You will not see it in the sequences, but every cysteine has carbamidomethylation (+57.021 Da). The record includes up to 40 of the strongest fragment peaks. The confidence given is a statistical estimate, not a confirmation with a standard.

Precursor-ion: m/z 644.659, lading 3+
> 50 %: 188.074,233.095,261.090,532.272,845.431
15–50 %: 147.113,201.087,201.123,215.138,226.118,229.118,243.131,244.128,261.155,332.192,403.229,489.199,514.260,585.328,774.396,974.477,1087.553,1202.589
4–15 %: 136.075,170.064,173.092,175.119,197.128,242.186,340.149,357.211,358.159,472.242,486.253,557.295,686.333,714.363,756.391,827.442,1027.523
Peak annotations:
y1 +K: 147.113
y2 +N: 261.155
y3 +A: 332.192
y4 +A: 403.229
y5 +E: 532.272
y7 +Q[Deamidated]I: 774.396
y8 +A: 845.431
y9 +E: 974.477
y11 +DL: 1202.589
b2 +ME: 261.090
b4 +ID: 489.199
y2-NH3: 244.128
y5-H2O: 514.260
y7-H2O: 756.391
a2: 233.095
internal EA-CO: 173.092
internal EA: 201.087
internal ID-CO: 201.123
internal EI-CO: 215.138
internal ID: 229.118
internal LK: 242.186
internal EI: 243.131
internal EID-H2O: 340.149
internal DLK: 357.211
internal EID: 358.159
internal DLKD: 472.242
internal KDLE: 486.253
Best candidate: MEIDLKDLEAQ[Deamidated]IEAANK
Est. probability: 98%
Other possibilities: none
PTMs: deamidation on Q11
Calculated monoisotopic mass: 1930.9558 Da
Source protein: Myosin-10 (Myh10, Q61879)
Observed mass: 1930.955 Da
Stretches of unproven order: M1-E2, I3-D4, L5-K6, D7-L8, Q11-I12

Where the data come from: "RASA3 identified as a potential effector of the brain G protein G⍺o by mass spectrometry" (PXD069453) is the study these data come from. This sample is of Mus musculus origin. The sample: material: whole brain lysate immunoprecipitate; treatment: anti-Gαo IP, GTPγS; dose: 100 µM nucleotide; extract: gel plug in-gel tryptic digest. Digestion enzyme: trypsin. Spectra from Q Exactive Plus, fragmentation method HCD.